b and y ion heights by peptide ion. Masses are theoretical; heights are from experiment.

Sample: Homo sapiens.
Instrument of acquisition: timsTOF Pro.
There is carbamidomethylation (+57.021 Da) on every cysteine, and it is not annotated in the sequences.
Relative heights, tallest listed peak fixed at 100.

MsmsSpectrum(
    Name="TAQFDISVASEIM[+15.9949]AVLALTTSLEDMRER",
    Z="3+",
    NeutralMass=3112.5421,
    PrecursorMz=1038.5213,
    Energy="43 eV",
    peak_mz=[301.151, 448.219, 563.246, 676.330, 711.356, 763.362, 862.430, 926.469, 983.011, 1047.532, 1091.048, 1126.567, 1176.101, 1219.617, 1276.159, 1407.207],
    y=[57, 30, 29, 40, 83, 55, 30, 100, 40, 54, 33, 69, 20, 33, 31, 49],
    annotation=["b3", "b4", "b5", "b6", "y12^2", "b7", "b8", "y16^2", "y17^2", "y18^2", "y19^2", "y20^2", "y21^2", "y22^2", "y23^2", "y25^2"]
)

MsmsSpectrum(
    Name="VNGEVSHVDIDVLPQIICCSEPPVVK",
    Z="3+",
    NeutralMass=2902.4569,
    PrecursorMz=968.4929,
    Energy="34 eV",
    peak_mz=[442.302, 538.249, 539.355, 583.278, 594.791, 632.812, 668.398, 689.354, 737.880, 755.430, 763.889, 801.910, 820.431, 822.410, 858.452, 914.994, 915.460, 1075.491, 1165.548, 1183.062, 1188.575, 1264.617, 1377.701],
    y=[18, 67, 47, 60, 79, 83, 6, 47, 60, 57, 58, 69, 59, 36, 100, 34, 49, 14, 17, 44, 10, 28, 5],
    annotation=["y4", "y9^2", "y5", "b11^2", "y10^2", "b12^2", "y6", "b13^2", "b14^2", "y7", "y13^2", "b15^2", "y14^2", "b8", "b16^2", "b17^2", "y8", "y9", "b11", "b21^2", "y10", "b12", "b13"]
)

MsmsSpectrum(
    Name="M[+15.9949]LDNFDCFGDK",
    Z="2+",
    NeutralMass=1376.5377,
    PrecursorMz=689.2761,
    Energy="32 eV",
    peak_mz=[261.127, 319.161, 376.154, 466.230, 490.197, 626.260, 637.265, 741.287, 752.292, 888.356, 912.323, 1002.399, 1117.426, 1230.510],
    y=[98, 100, 6, 66, 75, 43, 71, 76, 30, 66, 23, 28, 39, 67],
    annotation=["b2", "y3", "b3", "y4", "b4", "y5", "b5", "y6", "b6", "y7", "b7", "y8", "y9", "y10"]
)

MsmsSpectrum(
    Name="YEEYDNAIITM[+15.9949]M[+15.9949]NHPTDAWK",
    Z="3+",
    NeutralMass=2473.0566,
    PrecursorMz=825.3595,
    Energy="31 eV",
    peak_mz=[293.113, 333.192, 422.156, 717.357, 738.834, 795.376, 814.289, 830.895, 945.430, 998.410, 1026.961, 1091.483],
    y=[39, 67, 60, 35, 100, 24, 34, 42, 80, 32, 63, 70],
    annotation=["b2", "y2", "b3", "y6", "y12^2", "y13^2", "b6", "y14^2", "y16^2", "b8", "y17^2", "y18^2"]
)